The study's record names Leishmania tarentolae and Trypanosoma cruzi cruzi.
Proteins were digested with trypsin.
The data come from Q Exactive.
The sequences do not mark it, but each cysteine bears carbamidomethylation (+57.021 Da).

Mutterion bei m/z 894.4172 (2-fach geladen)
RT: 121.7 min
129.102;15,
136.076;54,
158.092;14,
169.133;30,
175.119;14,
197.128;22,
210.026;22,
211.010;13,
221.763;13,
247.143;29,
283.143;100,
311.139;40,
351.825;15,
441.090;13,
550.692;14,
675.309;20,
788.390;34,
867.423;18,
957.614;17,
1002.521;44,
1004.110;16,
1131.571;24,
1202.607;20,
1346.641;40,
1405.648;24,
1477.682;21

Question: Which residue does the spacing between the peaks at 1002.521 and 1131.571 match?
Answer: Gap: 129.050 | Match: glutamate (E) | Residue mass: 129.043

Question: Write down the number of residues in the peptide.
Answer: 15 residues long.

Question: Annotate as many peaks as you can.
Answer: 175.119 y1 +R, 675.309 y5, 788.390 y6 +L, 1002.521 y8 +TI, 1131.571 y9 +E, 1202.607 y10 +A, 1346.641 y12 +GS, 1477.682 y13 +M, 311.139 b2 +FY, 158.092 y1-NH3, 283.143 a2, 136.076 Y immonium

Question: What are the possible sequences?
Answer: FYMGSAETILQENER
How sure: confident
Next best: none

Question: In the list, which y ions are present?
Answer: y1, y5, y6, y8, y9, y10, y12 and y13.